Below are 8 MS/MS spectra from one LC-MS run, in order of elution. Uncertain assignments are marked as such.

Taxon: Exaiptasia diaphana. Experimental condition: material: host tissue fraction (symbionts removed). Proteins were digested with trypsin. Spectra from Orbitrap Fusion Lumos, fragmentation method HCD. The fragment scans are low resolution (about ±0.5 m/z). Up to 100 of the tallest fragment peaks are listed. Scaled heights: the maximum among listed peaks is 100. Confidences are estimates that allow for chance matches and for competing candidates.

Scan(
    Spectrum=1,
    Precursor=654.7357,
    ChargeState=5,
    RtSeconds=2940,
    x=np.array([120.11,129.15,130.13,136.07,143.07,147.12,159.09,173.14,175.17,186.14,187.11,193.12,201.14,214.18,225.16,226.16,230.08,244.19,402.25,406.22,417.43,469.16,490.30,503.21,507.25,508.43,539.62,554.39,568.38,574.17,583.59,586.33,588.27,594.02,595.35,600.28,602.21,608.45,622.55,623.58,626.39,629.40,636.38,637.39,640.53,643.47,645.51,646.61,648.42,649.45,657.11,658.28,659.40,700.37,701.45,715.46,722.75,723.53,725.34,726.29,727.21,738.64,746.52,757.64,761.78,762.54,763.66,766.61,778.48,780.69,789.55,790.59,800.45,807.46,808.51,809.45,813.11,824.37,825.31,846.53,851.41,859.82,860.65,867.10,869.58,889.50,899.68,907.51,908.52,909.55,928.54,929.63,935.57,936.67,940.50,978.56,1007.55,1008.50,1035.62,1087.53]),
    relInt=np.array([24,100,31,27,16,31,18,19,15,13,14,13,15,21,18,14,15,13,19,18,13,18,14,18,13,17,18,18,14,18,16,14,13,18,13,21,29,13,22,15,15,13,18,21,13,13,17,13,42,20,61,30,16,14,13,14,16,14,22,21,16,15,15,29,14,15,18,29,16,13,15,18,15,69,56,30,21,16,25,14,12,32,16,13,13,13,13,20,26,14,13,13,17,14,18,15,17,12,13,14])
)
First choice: SHTVEPKPGTPALESIVNVPKDQEETFYR at M+1
Match confidence: 0.99
Other possibilities: none found
Intensity explained: 13%
Neutral mass: 3268.642 Da (M+1 peak)
Peak labels: {"175.17": "y1", "586.33": "y4", "715.46": "y5", "1087.53": "y8", "657.11": "y10^2+", "869.58": "y14^2+", "225.16": "b2", "554.39": "b5", "929.63": "b18^2+", "766.61": "b15^2+ or b22^3+", "120.11": "imm. F", "136.07": "imm. Y"}

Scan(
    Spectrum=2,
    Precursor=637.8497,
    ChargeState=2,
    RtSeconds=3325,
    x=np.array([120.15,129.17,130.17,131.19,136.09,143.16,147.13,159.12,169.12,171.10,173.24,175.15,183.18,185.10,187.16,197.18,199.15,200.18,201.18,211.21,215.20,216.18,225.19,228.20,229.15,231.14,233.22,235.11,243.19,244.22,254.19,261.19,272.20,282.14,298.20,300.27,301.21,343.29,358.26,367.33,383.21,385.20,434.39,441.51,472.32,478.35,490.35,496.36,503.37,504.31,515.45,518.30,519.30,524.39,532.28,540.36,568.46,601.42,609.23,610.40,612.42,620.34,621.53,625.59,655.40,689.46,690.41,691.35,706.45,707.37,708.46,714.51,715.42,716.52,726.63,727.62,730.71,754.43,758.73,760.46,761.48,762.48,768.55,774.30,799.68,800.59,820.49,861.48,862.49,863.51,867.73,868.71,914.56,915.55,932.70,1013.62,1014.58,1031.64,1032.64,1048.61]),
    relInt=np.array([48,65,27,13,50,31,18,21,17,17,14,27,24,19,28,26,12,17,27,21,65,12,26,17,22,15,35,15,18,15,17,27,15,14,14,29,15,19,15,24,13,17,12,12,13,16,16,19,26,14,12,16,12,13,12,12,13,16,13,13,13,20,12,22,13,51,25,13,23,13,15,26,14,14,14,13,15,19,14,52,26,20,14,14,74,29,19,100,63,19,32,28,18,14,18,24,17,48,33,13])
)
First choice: ELGITAWSQIR at M+1
Match confidence: 0.99
Other possibilities: none found
Intensity explained: 30%
Neutral mass: 1273.685 Da (M+1 peak)
Peak labels: {"175.15": "y1", "503.37": "y4", "689.46": "y5", "760.46": "y6", "861.48": "y7", "1031.64": "y9", "243.19": "b2", "300.27": "b3", "1013.62": "y9-H2O", "225.19": "b2-H2O", "282.14": "b3-H2O", "496.36": "b5-H2O", "215.20": "a2", "272.20": "a3", "159.12": "imm. W", "690.41": "y5 13C", "761.48": "y6 13C", "862.49": "y7 13C", "1032.64": "y9 13C"}

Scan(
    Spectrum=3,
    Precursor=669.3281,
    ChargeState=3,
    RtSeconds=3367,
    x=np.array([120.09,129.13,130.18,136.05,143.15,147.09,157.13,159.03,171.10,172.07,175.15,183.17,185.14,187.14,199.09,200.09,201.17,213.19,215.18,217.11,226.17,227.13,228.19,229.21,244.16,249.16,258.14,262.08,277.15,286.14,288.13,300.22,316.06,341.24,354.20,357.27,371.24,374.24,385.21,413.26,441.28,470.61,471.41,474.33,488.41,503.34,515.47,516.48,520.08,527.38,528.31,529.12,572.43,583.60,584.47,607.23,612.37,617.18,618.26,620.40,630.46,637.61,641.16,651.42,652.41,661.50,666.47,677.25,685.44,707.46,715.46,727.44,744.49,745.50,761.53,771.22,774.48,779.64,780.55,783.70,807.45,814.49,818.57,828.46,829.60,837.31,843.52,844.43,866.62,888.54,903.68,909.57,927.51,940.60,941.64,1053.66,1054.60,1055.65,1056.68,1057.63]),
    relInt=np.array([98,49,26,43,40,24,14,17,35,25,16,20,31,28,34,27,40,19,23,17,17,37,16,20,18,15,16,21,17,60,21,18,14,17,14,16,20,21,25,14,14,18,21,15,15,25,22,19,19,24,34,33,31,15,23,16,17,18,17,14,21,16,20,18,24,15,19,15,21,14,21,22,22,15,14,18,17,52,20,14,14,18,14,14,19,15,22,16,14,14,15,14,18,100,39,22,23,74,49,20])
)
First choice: EGFNPEFEPDVNDLVRK at M+1
Match confidence: 0.98
Other possibilities: none found
Intensity explained: 22%
Neutral mass: 2004.962 Da (M+1 peak)
Peak labels: {"147.09": "y1", "630.46": "y5", "744.49": "y6", "843.52": "y7", "1055.65": "y9", "528.31": "y9^2+", "666.47": "y11^2+", "779.64": "y13^2+", "187.14": "b2", "129.13": "y1-H2O", "515.47": "y4 or b9-H2O^2+", "120.09": "imm. F", "1056.68": "y9 13C"}

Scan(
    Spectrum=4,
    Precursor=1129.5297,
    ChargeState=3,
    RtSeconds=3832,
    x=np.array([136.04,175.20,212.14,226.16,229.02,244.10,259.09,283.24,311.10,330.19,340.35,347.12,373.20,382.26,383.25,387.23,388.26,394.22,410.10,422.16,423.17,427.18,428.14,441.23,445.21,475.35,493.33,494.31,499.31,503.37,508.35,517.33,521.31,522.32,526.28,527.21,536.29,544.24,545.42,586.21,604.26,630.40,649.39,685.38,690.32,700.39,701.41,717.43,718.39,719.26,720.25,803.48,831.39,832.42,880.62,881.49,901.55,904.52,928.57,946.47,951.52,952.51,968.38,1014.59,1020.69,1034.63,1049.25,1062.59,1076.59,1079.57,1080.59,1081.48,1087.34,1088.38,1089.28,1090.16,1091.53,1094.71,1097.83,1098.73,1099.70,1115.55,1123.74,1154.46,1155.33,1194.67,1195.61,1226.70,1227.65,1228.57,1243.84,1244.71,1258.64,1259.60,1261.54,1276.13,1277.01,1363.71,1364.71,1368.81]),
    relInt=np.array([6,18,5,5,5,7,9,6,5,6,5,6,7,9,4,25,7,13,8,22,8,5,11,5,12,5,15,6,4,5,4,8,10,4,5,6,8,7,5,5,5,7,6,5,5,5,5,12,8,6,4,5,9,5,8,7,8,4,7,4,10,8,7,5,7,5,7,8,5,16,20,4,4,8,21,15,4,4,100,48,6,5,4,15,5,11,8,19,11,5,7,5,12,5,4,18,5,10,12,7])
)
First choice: SGNADVYENEIPGGQYTNLHFQAYSLGLGDR at M+1
Match confidence: 0.80
Other possibilities: SGNADVYENEIPGGQYTN[Deamidated]LHFQAYSLGLGDR, 0.10; SGNADVYEN[Deamidated]EIPGGQYTNLHFQAYSLGLGDR, 0.05; SGNADVYENEIPGGQYTNLHFQ[Deamidated]AYSLGLGDR, 0.05
Neutral mass: 3385.567 Da (M+1 peak)
Peak labels under the best match: {"175.20": "y1", "347.12": "y3", "517.33": "y5", "630.40": "y6", "717.43": "y7", "880.62": "y8", "951.52": "y9", "1079.57": "y10", "1226.70": "y11", "1363.71": "y12", "1020.69": "y18^2+", "1097.83": "y20^2+", "259.09": "b3", "445.21": "b5", "544.24": "b6", "1080.59": "b20^2+", "499.31": "y5-H2O", "1062.59": "y10-NH3", "427.18": "b5-H2O", "428.14": "b5-NH3", "526.28": "b6-H2O", "527.21": "b6-NH3", "690.32": "b7-NH3", "1154.46": "y21^2+ or b21^2+", "136.04": "imm. Y", "1227.65": "y11 13C"}

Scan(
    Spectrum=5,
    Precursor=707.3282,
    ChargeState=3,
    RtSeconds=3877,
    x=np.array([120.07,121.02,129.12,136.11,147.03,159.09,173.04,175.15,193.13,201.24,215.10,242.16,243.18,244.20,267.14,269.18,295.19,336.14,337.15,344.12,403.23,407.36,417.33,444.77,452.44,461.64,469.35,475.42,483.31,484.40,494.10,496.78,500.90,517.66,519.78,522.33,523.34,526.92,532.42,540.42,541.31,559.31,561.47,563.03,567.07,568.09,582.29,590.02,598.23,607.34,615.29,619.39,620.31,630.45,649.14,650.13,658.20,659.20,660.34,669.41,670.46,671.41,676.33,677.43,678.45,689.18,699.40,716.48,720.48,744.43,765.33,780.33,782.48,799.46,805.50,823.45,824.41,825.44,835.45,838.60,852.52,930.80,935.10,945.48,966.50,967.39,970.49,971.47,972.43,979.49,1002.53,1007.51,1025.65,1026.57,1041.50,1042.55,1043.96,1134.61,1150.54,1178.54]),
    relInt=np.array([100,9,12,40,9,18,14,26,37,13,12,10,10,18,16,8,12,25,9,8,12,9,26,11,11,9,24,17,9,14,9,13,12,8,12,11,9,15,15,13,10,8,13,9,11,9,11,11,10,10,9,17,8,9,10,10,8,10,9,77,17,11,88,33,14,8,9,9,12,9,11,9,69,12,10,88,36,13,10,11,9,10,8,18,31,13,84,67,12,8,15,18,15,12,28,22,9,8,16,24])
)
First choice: [Carbamidomethyl]-YDWKDSNLAFFGSDLER
Match confidence: 0.60
Other possibilities: YD[Carbamidomethyl]WKDSNLAFFGSDLER, 0.10
Neutral mass: 2118.963 Da
Peak labels under the best match: {"175.15": "y1", "417.33": "y3", "532.42": "y4", "619.39": "y5", "676.33": "y6", "823.45": "y7", "970.49": "y8", "1041.50": "y9", "336.14": "b2", "765.33": "b5", "966.50": "b7", "540.42": "b8^2+", "1150.54": "b9", "669.41": "y12-H2O^2+", "193.13": "a1", "852.52": "b14^2+ or b6", "120.07": "imm. F", "136.11": "imm. Y", "159.09": "imm. W", "620.31": "y5 13C", "677.43": "y6 13C", "824.41": "y7 13C", "967.39": "b7 13C", "971.47": "y8 13C", "1042.55": "y9 13C"}

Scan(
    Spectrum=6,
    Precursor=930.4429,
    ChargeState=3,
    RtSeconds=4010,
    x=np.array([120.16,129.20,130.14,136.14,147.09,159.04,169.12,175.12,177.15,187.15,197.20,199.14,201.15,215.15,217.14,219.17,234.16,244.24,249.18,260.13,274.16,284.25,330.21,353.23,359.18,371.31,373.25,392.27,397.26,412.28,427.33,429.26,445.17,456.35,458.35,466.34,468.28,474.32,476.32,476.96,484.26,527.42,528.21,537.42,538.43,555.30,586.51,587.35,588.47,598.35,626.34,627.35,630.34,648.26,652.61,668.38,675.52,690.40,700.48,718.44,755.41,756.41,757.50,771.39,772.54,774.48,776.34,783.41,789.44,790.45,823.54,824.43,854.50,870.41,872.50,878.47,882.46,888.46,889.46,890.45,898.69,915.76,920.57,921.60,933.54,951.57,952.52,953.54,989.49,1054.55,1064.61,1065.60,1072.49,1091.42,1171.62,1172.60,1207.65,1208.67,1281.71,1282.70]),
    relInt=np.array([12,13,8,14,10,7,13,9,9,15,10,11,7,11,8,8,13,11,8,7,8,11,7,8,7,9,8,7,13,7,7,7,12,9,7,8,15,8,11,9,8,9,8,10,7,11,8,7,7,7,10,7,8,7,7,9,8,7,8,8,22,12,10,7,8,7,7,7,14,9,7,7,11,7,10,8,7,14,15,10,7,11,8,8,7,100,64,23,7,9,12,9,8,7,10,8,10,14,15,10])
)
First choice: DVTM[Oxidation]YYVTTVTSEGC[Carbamidomethyl]IPVSSIAYSK at M+2
Match confidence: 0.99
Other possibilities: none found
Intensity explained: 47%
Neutral mass: 2788.307 Da (M+2 peak)
Peak labels: {"147.09": "y1", "234.16": "y2", "397.26": "y3", "199.14": "y3^2+", "468.28": "y4", "668.38": "y6", "755.41": "y7", "854.50": "y8", "951.57": "y9", "476.32": "y9^2+", "1064.61": "y10", "1281.71": "y12", "215.15": "b2", "626.34": "b5", "789.44": "b6", "888.46": "b7", "989.49": "b8", "217.14": "y2-NH3", "933.54": "y9-H2O", "1207.65": "y11-NH3", "197.20": "b2-H2O", "445.17": "b4-H2O", "771.39": "b6-H2O", "870.41": "b7-H2O", "1072.49": "b9-H2O", "1171.62": "b10-H2O", "187.15": "a2", "136.14": "imm. Y", "756.41": "y7 13C", "790.45": "b6 13C", "952.52": "y9 13C", "1065.60": "y10 13C", "1172.60": "b10-H2O 13C", "1282.70": "y12 13C"}

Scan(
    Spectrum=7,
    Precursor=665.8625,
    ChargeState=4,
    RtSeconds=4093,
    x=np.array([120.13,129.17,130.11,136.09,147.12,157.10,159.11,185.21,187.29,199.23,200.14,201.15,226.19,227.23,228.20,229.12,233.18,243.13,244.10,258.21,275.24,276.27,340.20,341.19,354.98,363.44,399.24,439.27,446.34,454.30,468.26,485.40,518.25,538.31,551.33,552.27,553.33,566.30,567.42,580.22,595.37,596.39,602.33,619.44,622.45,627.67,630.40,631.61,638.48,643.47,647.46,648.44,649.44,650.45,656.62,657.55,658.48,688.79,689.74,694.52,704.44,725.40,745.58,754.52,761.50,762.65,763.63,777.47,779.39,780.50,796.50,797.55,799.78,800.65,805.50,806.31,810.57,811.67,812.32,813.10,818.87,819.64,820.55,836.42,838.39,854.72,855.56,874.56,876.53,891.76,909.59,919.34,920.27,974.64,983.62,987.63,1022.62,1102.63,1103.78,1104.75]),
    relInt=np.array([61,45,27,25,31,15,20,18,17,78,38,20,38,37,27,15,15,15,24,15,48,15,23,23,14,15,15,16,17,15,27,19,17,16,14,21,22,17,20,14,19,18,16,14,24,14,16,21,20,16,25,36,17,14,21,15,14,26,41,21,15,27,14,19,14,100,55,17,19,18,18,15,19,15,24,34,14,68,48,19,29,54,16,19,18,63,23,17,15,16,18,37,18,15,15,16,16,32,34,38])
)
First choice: LLPQNQQEAIFNEVDRLFLDKK at M+2
Match confidence: 0.98
Other possibilities: none found
Intensity explained: 25%
Neutral mass: 2659.421 Da (M+2 peak)
Peak labels: {"147.12": "y1", "275.24": "y2", "650.45": "y5", "762.65": "y12^2+", "854.72": "y14^2+", "919.34": "y15^2+", "811.67": "y20^3+", "566.30": "b5", "1022.62": "b9", "129.17": "y1-H2O", "258.21": "y2-NH3", "199.23": "a2", "538.31": "a5", "120.13": "imm. F"}

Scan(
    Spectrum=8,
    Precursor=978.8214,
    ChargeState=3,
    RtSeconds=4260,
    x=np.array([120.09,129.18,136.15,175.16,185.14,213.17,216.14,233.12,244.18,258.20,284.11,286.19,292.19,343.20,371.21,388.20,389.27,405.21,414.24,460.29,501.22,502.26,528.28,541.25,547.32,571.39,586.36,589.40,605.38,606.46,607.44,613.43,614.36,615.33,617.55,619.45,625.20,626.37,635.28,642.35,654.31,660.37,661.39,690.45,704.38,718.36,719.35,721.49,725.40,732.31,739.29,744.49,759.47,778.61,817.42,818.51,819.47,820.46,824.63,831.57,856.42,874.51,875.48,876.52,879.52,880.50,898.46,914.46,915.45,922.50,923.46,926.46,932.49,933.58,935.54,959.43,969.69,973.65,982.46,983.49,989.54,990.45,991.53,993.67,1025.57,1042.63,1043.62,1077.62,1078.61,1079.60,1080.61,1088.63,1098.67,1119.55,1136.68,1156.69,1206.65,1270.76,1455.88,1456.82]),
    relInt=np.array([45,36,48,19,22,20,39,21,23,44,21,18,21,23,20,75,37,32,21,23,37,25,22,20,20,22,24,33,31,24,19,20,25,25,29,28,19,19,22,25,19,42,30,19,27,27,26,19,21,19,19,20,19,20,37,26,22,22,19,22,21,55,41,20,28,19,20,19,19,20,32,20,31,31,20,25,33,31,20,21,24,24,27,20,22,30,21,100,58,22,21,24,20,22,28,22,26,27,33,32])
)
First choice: KEYTLPSLPYSYDGLEPYIDEATLR at M+1
Match confidence: 0.99
Other possibilities: none found
Intensity explained: 21%
Neutral mass: 2933.442 Da (M+1 peak)
Peak labels: {"175.16": "y1", "389.27": "y3", "460.29": "y4", "589.40": "y5", "704.38": "y6", "817.42": "y7", "1077.62": "y9", "1206.65": "y10", "660.37": "y11^2+", "258.20": "b2", "635.28": "b5", "932.49": "b8", "571.39": "y5-H2O", "136.15": "imm. Y", "1078.61": "y9 13C"}